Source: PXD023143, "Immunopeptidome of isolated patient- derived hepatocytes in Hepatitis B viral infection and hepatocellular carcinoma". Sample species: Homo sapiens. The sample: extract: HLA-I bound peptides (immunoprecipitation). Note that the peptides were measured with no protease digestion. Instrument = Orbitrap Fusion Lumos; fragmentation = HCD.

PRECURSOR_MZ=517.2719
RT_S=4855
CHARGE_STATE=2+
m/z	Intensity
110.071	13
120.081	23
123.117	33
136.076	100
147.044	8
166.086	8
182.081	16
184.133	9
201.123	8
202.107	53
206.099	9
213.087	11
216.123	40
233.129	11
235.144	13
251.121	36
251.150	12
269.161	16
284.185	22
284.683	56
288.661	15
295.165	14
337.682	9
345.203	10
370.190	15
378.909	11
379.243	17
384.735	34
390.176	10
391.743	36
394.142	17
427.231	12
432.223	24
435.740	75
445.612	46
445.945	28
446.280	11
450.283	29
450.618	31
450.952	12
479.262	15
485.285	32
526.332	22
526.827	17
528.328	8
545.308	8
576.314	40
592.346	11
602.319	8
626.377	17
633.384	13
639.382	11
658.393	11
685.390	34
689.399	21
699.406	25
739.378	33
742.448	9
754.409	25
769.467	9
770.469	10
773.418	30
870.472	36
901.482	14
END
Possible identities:
* YPDLLHLY [possible, 60%]
* YPDLIHIY [unlikely, 35%]
Measured neutral mass: 1032.529 Da
Identified fragments for the leading candidate:
imm(H)	110.071
imm(Y)	136.076
y1	182.081
a2	233.129
y2	295.165
b6^2+	370.190
y3	432.223
y7^2+	435.740
DLLH internal	479.262
y4	545.308
PDLLH internal	576.314
b5	602.319
y5	658.393
PDLLHL internal	689.399
b6	739.378
y6	773.418
y7	870.472
Probable second peptide in the scan: MFDIVGTHL (2+, m/z 516.76): y2 269.161, b3 394.142, y4 427.231, y6 639.382, y7 754.409, y8 901.482